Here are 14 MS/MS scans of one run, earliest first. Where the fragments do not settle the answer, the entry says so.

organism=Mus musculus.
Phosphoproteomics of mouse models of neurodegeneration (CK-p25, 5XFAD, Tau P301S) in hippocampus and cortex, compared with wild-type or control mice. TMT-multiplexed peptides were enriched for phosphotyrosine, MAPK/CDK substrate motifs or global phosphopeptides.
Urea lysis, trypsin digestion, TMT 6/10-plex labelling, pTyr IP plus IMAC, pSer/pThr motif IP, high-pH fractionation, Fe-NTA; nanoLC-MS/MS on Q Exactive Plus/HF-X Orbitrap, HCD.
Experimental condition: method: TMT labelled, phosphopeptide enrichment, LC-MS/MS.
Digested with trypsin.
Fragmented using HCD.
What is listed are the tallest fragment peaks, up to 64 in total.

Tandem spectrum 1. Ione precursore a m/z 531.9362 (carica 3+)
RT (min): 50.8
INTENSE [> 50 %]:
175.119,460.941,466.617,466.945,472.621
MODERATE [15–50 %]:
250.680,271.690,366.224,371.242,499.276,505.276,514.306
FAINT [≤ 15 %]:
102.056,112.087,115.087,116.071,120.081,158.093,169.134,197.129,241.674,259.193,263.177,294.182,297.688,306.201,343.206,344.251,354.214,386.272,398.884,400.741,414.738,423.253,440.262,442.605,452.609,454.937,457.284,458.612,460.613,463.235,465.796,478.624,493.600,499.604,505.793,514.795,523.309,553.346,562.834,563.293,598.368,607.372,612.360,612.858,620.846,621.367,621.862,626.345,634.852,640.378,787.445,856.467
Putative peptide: [TMT6plex]-RRS[Phospho]FSIS[Phospho]PVR (confidence 98%)
Calculated monoisotopic mass: 1592.7792 Da; Explained intensity: 28%; Protein match: Protein SON (Son, Q9QX47); Location: 2025-2034; Order taken from the database: S3-S7, P8-V9
Fragment matches:
m/z 112.09: imm R-17
m/z 120.08: imm F
m/z 158.09: y1-17
m/z 175.12: y1
m/z 263.18: b2-17(2+)
m/z 271.69: b2(2+)
m/z 306.20: b3-98(2+)
m/z 354.21: y3-17
m/z 371.24: y3
m/z 386.27: b1
m/z 423.25: b5-98(2+)
m/z 440.26: y4-98
m/z 463.24: b5-18(2+)
m/z 499.28: prec-98(3+)
m/z 553.35: y5-98
m/z 563.29: b7-98(2+)
m/z 640.38: y6-98
m/z 787.45: y7-98

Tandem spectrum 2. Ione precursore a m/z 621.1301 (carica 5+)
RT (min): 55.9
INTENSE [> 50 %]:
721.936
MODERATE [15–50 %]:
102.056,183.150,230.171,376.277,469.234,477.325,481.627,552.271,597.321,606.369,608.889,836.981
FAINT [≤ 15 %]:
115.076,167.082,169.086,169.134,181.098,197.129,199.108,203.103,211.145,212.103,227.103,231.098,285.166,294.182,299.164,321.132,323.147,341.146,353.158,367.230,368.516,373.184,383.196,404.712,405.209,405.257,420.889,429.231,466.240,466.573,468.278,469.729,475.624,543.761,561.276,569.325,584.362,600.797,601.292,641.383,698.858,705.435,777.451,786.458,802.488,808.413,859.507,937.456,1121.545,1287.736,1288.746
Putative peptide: [TMT6plex]-HTEPNETT[Phospho]PLTEPEK[TMT6plex]GPVETK[TMT6plex] (confidence 85%); else [TMT6plex]-HTEPNET[Phospho]TPLTEPEK[TMT6plex]GPVETK[TMT6plex] (confidence 15%)
Calculated monoisotopic mass: 3100.5938 Da; Explained intensity: 75%; Protein match: Isoform 2 of Neural cell adhesion molecule 1 (Ncam1, P13595-2); Location: 796-816; Order taken from the database: P4-N5, T7-L10, P13-E14
Fragment matches, assuming the first:
m/z 102.06: imm E
m/z 169.13: PV-28 internal
m/z 183.15: PL-28 internal
m/z 197.13: PV internal
m/z 199.11: EP-28 internal
m/z 203.10: TE-28 internal
m/z 211.15: PL internal
m/z 212.10: PN internal
m/z 227.10: EP internal
m/z 230.17: cleaved tag
m/z 231.10: TE internal
m/z 299.16: b3(2+)
m/z 341.15: EPN internal
m/z 367.23: b1
m/z 376.28: y1
m/z 383.20: GPVE internal
m/z 404.71: b5(2+)
m/z 468.28: b2
m/z 469.23: b6(2+)
m/z 477.33: y2
m/z 481.63: y9(3+)
m/z 561.28: b8-98(2+)
m/z 569.33: a3
m/z 584.36: PEK[TMT6plex] internal
m/z 597.32: b3
m/z 606.37: y3
m/z 608.89: y7(2+)
m/z 641.38: PEK[TMT6plex]G internal
m/z 705.44: y4
m/z 721.94: y9(2+)
m/z 777.45: y10-18(2+)
m/z 786.46: y10(2+)
m/z 802.49: y5
m/z 808.41: b5
m/z 836.98: y11(2+)
m/z 859.51: y6
m/z 937.46: b6
m/z 1121.55: b8-98

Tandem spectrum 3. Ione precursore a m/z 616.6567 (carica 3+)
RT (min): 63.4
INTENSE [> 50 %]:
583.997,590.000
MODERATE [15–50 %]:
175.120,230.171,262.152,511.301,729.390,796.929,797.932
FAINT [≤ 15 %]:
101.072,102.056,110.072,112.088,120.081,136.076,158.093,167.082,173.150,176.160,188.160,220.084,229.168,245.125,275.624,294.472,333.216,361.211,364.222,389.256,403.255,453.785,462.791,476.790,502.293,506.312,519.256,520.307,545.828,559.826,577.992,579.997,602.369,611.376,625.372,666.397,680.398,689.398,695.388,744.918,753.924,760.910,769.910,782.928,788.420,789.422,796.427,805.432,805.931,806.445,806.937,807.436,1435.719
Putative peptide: [TMT6plex]-MSK[TMT6plex]FS[Phospho]PIQESR (confidence 99%)
Calculated monoisotopic mass: 1846.9418 Da; Explained intensity: 54%; Protein match: Protein piccolo (Pclo, Q9QYX7); Location: 4128-4138; Order taken from the database: S2-K3, P6-I7, Q8-E9
Fragment matches:
m/z 101.07: imm Q
m/z 102.06: imm E
m/z 112.09: imm R-17
m/z 120.08: imm F
m/z 158.09: y1-17
m/z 175.12: y1
m/z 230.17: cleaved tag
m/z 245.13: y2-17
m/z 262.15: y2
m/z 333.22: a1
m/z 361.21: b1
m/z 403.26: b3(2+)
m/z 476.79: b4(2+)
m/z 511.30: b5-98(2+)
m/z 519.26: y4
m/z 559.83: b6-98(2+)
m/z 584.00: prec-98(3+)
m/z 680.40: b8-98(2+)
m/z 695.39: y10-98(2+)
m/z 729.39: y6
m/z 744.92: b9-98(2+)

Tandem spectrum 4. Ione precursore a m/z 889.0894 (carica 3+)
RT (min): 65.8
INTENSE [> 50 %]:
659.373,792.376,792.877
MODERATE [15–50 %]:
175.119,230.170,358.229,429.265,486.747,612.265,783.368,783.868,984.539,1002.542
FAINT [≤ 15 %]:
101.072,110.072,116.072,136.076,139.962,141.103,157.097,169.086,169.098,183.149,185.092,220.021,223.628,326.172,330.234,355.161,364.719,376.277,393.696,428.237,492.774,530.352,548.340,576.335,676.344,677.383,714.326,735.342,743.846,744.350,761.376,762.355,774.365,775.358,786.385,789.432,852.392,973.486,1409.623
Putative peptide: [TMT6plex]-QAFT[Phospho]PIDPPSGSADVSPAGDRDR (confidence 75%); else [TMT6plex]-QAFTPIDPPSGS[Phospho]ADVSPAGDRDR (confidence 5%); else [TMT6plex]-QAFTPIDPPS[Phospho]GSADVSPAGDRDR (confidence 5%)
Protein match: Hamartin (Tsc1, Q9EP53); Location: 547-569
Fragment matches, assuming the first:
m/z 101.07: imm Q
m/z 141.10: PA-28 internal
m/z 157.10: PS-28 internal
m/z 169.10: PA internal
m/z 175.12: y1
m/z 185.09: PS internal
m/z 223.63: y3(2+)
m/z 230.17: cleaved tag
m/z 326.17: PID internal
m/z 330.23: a1
m/z 358.23: b1
m/z 393.70: y7(2+)
m/z 428.24: y3-18
m/z 429.27: b2
m/z 486.75: y9(2+)
m/z 548.34: a3
m/z 576.34: b3
m/z 659.37: b4-98
m/z 735.34: y15-17(2+)
m/z 743.85: y15(2+)
m/z 744.35: y15(2+) 13C
m/z 783.37: y16-18(2+)
m/z 783.87: y16-17(2+)
m/z 786.39: y7
m/z 792.38: y16(2+)
m/z 792.88: y16(2+) 13C
m/z 984.54: b7-98

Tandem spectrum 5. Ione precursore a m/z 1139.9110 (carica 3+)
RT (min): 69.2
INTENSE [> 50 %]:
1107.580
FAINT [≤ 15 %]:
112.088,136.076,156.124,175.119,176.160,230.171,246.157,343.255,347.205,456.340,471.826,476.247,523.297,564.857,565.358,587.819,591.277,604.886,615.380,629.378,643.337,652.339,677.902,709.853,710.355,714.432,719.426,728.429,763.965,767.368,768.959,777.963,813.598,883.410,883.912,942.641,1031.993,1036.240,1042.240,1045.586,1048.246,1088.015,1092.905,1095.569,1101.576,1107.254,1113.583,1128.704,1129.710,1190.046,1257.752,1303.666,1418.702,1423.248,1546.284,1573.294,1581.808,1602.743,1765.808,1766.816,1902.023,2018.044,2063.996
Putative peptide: [TMT6plex]-LLK[TMT6plex]EGEEPTVYS[Phospho]DDEEPK[TMT6plex]DETAR (confidence 99%)
Calculated monoisotopic mass: 3416.6845 Da; Explained intensity: 46%; Protein match: Membrane-associated progesterone receptor component 1 (Pgrmc1, O55022); Location: 170-192; Order taken from the database: G5-E6, Y11-S12, P17-K18
Fragment matches:
m/z 112.09: imm R-17
m/z 136.08: imm Y
m/z 175.12: y1
m/z 230.17: cleaved tag
m/z 246.16: y2
m/z 343.26: b1
m/z 347.21: y3
m/z 456.34: b2
m/z 471.83: b4(2+)
m/z 476.25: y4
m/z 523.30: y7(2+)
m/z 564.86: b6(2+)
m/z 565.36: b6(2+) 13C
m/z 587.82: y8(2+)
m/z 591.28: y5
m/z 629.38: b7(2+)
m/z 643.34: y9-18(2+)
m/z 652.34: y9(2+)
m/z 677.90: b8(2+)
m/z 709.85: y10(2+)
m/z 710.36: y10(2+) 13C
m/z 719.43: b9-18(2+)
m/z 728.43: b9(2+)
m/z 767.37: y11(2+)
m/z 768.96: b10-18(2+)
m/z 777.96: b10(2+)
m/z 813.60: b3
m/z 883.41: y13-98(2+)
m/z 942.64: b4
m/z 1031.99: y16-98(2+)
m/z 1045.59: y7
m/z 1107.25: prec-98(3+)
m/z 1128.70: b6
m/z 1129.71: b6 13C
m/z 1257.75: b7
m/z 1303.67: y9
m/z 1418.70: y10
m/z 1602.74: y12-98
m/z 1765.81: y13-98
m/z 1766.82: y13-98 13C
m/z 1902.02: b13-98

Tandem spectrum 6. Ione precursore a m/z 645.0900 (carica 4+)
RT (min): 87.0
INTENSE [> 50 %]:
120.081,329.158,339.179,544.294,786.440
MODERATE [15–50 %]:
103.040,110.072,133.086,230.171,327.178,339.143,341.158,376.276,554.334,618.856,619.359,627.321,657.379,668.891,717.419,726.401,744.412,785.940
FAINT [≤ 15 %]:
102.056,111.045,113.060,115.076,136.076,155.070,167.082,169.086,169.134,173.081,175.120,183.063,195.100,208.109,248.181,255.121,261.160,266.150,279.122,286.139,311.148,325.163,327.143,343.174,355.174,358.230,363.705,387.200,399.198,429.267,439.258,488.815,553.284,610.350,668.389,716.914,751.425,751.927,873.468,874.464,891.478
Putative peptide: [TMT6plex]-QADLSFSS[Phospho]PVEMK[TMT6plex]NEK[TMT6plex] (confidence 95%)
Calculated monoisotopic mass: 2576.3166 Da; Explained intensity: 44%; Protein match: Heterogeneous nuclear ribonucleoproteins C1/C2 (Hnrnpc, Q9Z204); Location: 225-240; Order taken from the database: S7-S8, N14-E15
Fragment matches:
m/z 102.06: imm E
m/z 120.08: imm F
m/z 230.17: cleaved tag
m/z 358.23: b1
m/z 376.28: y1
m/z 429.27: b2
m/z 488.82: y4(2+)
m/z 544.29: b3
m/z 554.33: y5(2+)
m/z 618.86: y6(2+)
m/z 619.36: y3
m/z 657.38: b4
m/z 668.39: y7(2+)
m/z 716.91: y8(2+)
m/z 717.42: VEMK[TMT6plex] internal
m/z 726.40: b5-18
m/z 744.41: b5
m/z 751.43: y9-98(2+)
m/z 751.93: y9-98(2+) 13C
m/z 873.47: b6-18
m/z 874.46: b6-18 13C
m/z 891.48: b6

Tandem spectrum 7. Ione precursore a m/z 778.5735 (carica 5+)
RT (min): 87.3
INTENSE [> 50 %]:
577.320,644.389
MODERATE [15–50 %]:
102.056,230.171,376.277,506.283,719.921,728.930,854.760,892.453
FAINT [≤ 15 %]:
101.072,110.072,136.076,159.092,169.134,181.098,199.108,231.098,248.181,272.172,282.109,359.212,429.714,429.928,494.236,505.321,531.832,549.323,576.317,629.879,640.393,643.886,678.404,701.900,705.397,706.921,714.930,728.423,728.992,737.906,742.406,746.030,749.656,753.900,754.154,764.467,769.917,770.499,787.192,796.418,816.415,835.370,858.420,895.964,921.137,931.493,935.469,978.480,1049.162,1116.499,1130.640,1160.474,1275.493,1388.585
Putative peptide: [TMT6plex]-EFAPS[Phospho]DEELDSYRHGEEWDPQK[TMT6plex]AEEK[TMT6plex] (confidence 98%)
Calculated monoisotopic mass: 3887.8136 Da; Explained intensity: 61%; Protein match: Sperm-associated antigen 7 (Spag7, Q7TNE3); Location: 110-135; Order taken from the database: P4-D6, S11-W18, P20-Q21, A23-E24
Fragment matches:
m/z 101.07: imm Q
m/z 102.06: imm E
m/z 110.07: imm H
m/z 136.08: imm Y
m/z 159.09: imm W
m/z 230.17: cleaved tag
m/z 359.21: b1
m/z 376.28: y1
m/z 429.93: y7(3+)
m/z 505.32: y2
m/z 506.28: b2
m/z 531.83: y5(2+)
m/z 549.32: a3
m/z 577.32: b3
m/z 644.39: y7(2+)
m/z 701.90: y8(2+)
m/z 705.40: y4
m/z 816.42: y16(3+)
m/z 854.76: y17(3+)
m/z 858.42: b6-98
m/z 892.45: y18(3+)
m/z 935.47: y19(3+)
m/z 978.48: y20(3+)
m/z 1116.50: b8-98

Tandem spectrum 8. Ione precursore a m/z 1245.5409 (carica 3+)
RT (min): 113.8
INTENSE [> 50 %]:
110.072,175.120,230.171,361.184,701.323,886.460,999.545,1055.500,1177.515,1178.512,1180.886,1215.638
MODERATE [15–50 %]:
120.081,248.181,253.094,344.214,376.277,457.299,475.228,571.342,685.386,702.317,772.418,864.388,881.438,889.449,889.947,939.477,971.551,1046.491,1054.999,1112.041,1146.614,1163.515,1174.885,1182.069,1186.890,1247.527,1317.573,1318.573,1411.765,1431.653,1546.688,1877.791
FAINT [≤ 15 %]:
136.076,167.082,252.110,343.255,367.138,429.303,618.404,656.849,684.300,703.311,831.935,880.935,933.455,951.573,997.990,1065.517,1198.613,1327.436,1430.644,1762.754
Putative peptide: [TMT6plex]-NLNNSNLFS[Phospho]PVNHDSEDLAS[Phospho]PSEYPENGER (confidence 98%)
Calculated monoisotopic mass: 3733.5774 Da; Explained intensity: 65%; Protein match: Nuclear pore complex protein Nup98-Nup96 (Nup98, Q6PFD9); Location: 604-633; Order taken from the database: S9-S20, P21-E23, P25-E26, G28-E29
Fragment matches:
m/z 110.07: imm H
m/z 120.08: imm F
m/z 136.08: imm Y
m/z 175.12: y1
m/z 230.17: cleaved tag
m/z 252.11: NH internal
m/z 253.09: HD internal
m/z 344.21: b1
m/z 361.18: y3
m/z 367.14: NHD internal
m/z 429.30: a2
m/z 457.30: b2
m/z 475.23: y4
m/z 571.34: b3
m/z 684.30: y6-17
m/z 685.39: b4
m/z 701.32: y6
m/z 772.42: b5
m/z 831.94: b13-98(2+)
m/z 864.39: y7
m/z 886.46: b6
m/z 889.45: b14-98(2+)
m/z 889.95: b14-98(2+) 13C
m/z 971.55: a7
m/z 999.55: b7
m/z 1055.00: b17-98(2+)
m/z 1146.61: b8
m/z 1177.52: y10
m/z 1178.51: y10 13C
m/z 1215.64: b9-98
m/z 1317.57: y12-98
m/z 1318.57: y12-98 13C
m/z 1411.77: b11-98

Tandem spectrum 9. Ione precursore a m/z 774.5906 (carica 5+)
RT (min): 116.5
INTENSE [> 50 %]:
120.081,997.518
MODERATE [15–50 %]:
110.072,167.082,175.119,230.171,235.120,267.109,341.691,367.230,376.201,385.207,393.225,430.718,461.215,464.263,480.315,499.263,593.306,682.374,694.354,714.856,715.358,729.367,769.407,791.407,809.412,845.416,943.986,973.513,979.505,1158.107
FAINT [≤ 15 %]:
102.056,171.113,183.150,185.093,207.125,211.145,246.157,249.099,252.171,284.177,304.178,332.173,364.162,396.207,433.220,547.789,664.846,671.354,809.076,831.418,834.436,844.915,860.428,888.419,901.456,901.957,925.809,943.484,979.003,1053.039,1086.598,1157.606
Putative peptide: [TMT6plex]-HLSDSLDPPHEPLFAGPDRNPYLLS[Phospho]PTEAFAR (confidence 99%)
Calculated monoisotopic mass: 3867.8824 Da; Explained intensity: 84%; Protein match: Disks large-associated protein 4 (Dlgap4, B1AZP2); Location: 11-42; Order taken from the database: L6-D7, P9-H10, P12-L13, F14-A15, G16-N20, P21-S25
Fragment matches:
m/z 102.06: imm E
m/z 110.07: imm H
m/z 120.08: imm F
m/z 175.12: y1
m/z 183.15: PL-28 internal
m/z 207.13: PH-28 internal
m/z 211.15: PL internal
m/z 230.17: cleaved tag
m/z 235.12: PH internal
m/z 246.16: y2
m/z 249.10: HE-18 internal
m/z 267.11: HE internal
m/z 284.18: b3(2+)
m/z 332.17: PPH internal
m/z 341.69: b4(2+)
m/z 364.16: PHE internal
m/z 367.23: b1
m/z 376.20: y3-17
m/z 385.21: b5(2+)
m/z 393.23: y3
m/z 396.21: y7(2+)
m/z 430.72: y8-98(2+)
m/z 461.22: PPHE internal
m/z 464.26: y4
m/z 480.32: b2
m/z 499.26: b7(2+)
m/z 547.79: b8(2+)
m/z 593.31: y5
m/z 664.85: b10(2+)
m/z 671.35: PPHEPL internal
m/z 682.37: b4
m/z 694.35: y6
m/z 729.37: b11(2+)
m/z 769.41: b5
m/z 791.41: y7
m/z 809.08: b20(3+)
m/z 809.41: b20(3+) 13C
m/z 834.44: b13(2+)
m/z 860.43: y8-98
m/z 943.48: b15(2+)
m/z 943.99: b15(2+) 13C
m/z 973.51: y9-98
m/z 979.00: y18-98(2+)
m/z 979.51: b7-18
m/z 997.52: b7
m/z 1086.60: y10-98
m/z 1157.61: y21-98(2+)
m/z 1158.11: y21-98(2+) 13C

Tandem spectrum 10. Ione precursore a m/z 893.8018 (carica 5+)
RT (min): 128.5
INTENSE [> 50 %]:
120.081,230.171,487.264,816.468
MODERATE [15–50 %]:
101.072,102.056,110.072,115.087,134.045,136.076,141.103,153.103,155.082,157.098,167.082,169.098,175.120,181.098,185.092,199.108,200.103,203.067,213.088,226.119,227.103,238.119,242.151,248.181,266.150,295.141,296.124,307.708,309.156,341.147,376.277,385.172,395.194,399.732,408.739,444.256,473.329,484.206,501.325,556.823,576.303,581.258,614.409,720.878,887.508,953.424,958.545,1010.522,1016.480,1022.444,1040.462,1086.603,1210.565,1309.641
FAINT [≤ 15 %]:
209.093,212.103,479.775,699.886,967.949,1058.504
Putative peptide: [TMT6plex]-SMQFDDSIGVLQANSQGFT[Phospho]PPGMDRSS[Phospho]PDNSPVHGMLR (confidence 25%); else [TMT6plex]-SMQFDDSIGVLQANS[Phospho]QGFTPPGMDRSS[Phospho]PDNSPVHGMLR (confidence 15%); else [TMT6plex]-SMQFDDSIGVLQANSQGFT[Phospho]PPGMDRS[Phospho]SPDNSPVHGMLR (confidence 5%)
Fragment matches, assuming the first:
m/z 101.07: imm Q
m/z 110.07: imm H
m/z 120.08: imm F
m/z 175.12: y1
m/z 230.17: cleaved tag
m/z 576.30: b3
m/z 953.42: b6
m/z 967.95: y18-98(2+)
m/z 1010.52: y9
m/z 1016.48: y19-98(2+)
m/z 1022.44: b7-18
m/z 1040.46: b7
m/z 1210.57: b9
m/z 1309.64: b10

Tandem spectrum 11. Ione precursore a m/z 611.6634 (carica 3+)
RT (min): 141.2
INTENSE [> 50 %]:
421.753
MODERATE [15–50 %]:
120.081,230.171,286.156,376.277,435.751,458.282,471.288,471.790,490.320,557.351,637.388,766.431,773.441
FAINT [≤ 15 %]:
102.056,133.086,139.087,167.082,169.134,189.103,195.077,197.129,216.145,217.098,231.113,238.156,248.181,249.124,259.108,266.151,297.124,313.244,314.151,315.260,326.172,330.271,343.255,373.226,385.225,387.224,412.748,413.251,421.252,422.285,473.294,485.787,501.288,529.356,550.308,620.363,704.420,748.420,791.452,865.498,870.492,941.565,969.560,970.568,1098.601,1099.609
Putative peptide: [TMT6plex]-IDVFS[Phospho]PVEFNK[TMT6plex] (confidence 99%)
Calculated monoisotopic mass: 1831.9527 Da; Explained intensity: 57%; Protein match: Vacuolar protein sorting-associated protein 51 homolog (Vps51, Q3UVL4); Location: 686-696; Order taken from the database: S5-P6
Fragment matches:
m/z 102.06: imm E
m/z 120.08: imm F
m/z 169.13: PV-28 internal
m/z 197.13: PV internal
m/z 230.17: cleaved tag
m/z 315.26: a1
m/z 326.17: PVE internal
m/z 343.26: b1
m/z 376.28: y1
m/z 458.28: b2
m/z 473.29: y2-17
m/z 490.32: y2
m/z 529.36: a3
m/z 557.35: b3
m/z 620.36: y3-17
m/z 637.39: y3
m/z 704.42: b4
m/z 748.42: y4-18
m/z 766.43: y4
m/z 773.44: b5-98
m/z 865.50: y5
m/z 870.49: b6-98
m/z 969.56: b7-98
m/z 1098.60: b8-98

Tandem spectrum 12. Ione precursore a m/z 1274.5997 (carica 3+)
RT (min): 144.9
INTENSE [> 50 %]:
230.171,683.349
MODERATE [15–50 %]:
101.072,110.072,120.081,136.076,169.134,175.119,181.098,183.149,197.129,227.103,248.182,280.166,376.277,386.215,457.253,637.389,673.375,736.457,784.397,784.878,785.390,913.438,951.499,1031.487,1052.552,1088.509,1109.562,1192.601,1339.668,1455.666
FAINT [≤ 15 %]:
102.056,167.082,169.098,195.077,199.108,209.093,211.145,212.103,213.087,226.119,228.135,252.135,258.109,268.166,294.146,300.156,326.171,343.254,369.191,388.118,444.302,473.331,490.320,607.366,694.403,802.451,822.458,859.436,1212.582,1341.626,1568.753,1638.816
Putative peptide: [TMT6plex]-LTYSQETC[Carbamidomethyl]ENLQEM[Oxidation]LGELFT[Phospho]PVETPEAPNR (confidence 99%)
Calculated monoisotopic mass: 3820.7416 Da; Explained intensity: 69%; Protein match: Syntaxin-binding protein 5 (Stxbp5, Q8K400); Location: 1017-1046; Order taken from the database: Q12-T20, P21-V22, P25-E26, P28-N29
Fragment matches:
m/z 101.07: imm Q
m/z 102.06: imm E
m/z 120.08: imm F
m/z 136.08: imm Y
m/z 169.10: AP internal
m/z 169.13: PV-28 internal
m/z 175.12: y1
m/z 181.10: TP-18 internal
m/z 197.13: PV internal
m/z 199.11: TP internal
m/z 209.09: PE-18 internal
m/z 212.10: PN internal
m/z 227.10: PE internal
m/z 228.14: NL internal
m/z 230.17: cleaved tag
m/z 258.11: QE internal
m/z 300.16: LGE internal
m/z 326.17: PVE internal
m/z 343.25: b1
m/z 369.19: y3-17
m/z 386.22: y3
m/z 444.30: b2
m/z 457.25: y4
m/z 607.37: b3
m/z 683.35: y6
m/z 694.40: b4
m/z 784.40: y7
m/z 822.46: b5
m/z 913.44: y8
m/z 951.50: b6
m/z 1052.55: b7
m/z 1109.56: y10
m/z 1192.60: y11-98
m/z 1212.58: b8
m/z 1339.67: y12-98
m/z 1341.63: b9
m/z 1455.67: b10
m/z 1568.75: b11
m/z 1638.82: y15-98

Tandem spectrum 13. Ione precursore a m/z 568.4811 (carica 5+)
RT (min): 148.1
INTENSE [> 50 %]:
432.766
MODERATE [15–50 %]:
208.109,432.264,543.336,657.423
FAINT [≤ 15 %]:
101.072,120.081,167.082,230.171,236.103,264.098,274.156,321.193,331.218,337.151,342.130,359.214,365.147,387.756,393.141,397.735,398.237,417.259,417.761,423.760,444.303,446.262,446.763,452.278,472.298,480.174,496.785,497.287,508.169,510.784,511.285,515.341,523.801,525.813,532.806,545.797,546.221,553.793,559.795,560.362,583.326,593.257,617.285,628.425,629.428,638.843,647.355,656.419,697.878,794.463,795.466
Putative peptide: [TMT6plex]-ELALS[Phospho]S[Phospho]PEDLTQDFEELK[TMT6plex]R (confidence 95%)
Calculated monoisotopic mass: 2837.3543 Da; Explained intensity: 25%; Protein match: Microtubule-associated protein 1A (Map1a, Q9QYR6); Location: 522-540; Order taken from the database: S5-L10, E16-R19
Fragment matches:
m/z 101.07: imm Q
m/z 120.08: imm F
m/z 230.17: cleaved tag
m/z 331.22: a1
m/z 342.13: PED internal
m/z 359.21: b1
m/z 387.76: y4(2+)
m/z 444.30: a2
m/z 452.28: y5(2+)
m/z 472.30: b2
m/z 515.34: a3
m/z 525.81: y6(2+)
m/z 543.34: b3
m/z 583.33: y7(2+)
m/z 628.43: a4
m/z 638.84: y8-17(2+)
m/z 647.36: y8(2+)
m/z 656.42: b4
m/z 697.88: y9(2+)

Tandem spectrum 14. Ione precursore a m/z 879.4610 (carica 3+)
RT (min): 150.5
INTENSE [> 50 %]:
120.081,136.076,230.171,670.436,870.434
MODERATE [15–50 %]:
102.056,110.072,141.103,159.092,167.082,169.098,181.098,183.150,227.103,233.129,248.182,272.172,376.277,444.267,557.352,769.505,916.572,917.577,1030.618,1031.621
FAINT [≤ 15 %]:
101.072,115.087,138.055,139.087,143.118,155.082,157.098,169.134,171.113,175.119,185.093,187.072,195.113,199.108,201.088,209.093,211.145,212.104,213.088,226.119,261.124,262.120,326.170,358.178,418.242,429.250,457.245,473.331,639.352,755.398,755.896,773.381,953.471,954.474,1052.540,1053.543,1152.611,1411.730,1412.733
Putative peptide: [TMT6plex]-VDLLVFNPPYVVT[Phospho]PPEEVGSR (confidence 99%)
Calculated monoisotopic mass: 2635.3502 Da; Explained intensity: 56%; Order taken from the database: V1-D2, P8-T13, P15-E17, V18-S20
Fragment matches:
m/z 102.06: imm E
m/z 120.08: imm F
m/z 136.08: imm Y
m/z 175.12: y1
m/z 230.17: cleaved tag
m/z 358.18: PPY internal
m/z 418.24: y4
m/z 444.27: b2
m/z 457.25: PPYV internal
m/z 557.35: b3
m/z 670.44: b4
m/z 769.51: b5
m/z 773.38: y7
m/z 870.43: y8
m/z 916.57: b6
m/z 917.58: b6 13C
m/z 953.47: y9-98
m/z 1030.62: b7
m/z 1031.62: b7 13C
m/z 1052.54: y10-98
m/z 1053.54: y10-98 13C
m/z 1411.73: y13-98
m/z 1412.73: y13-98 13C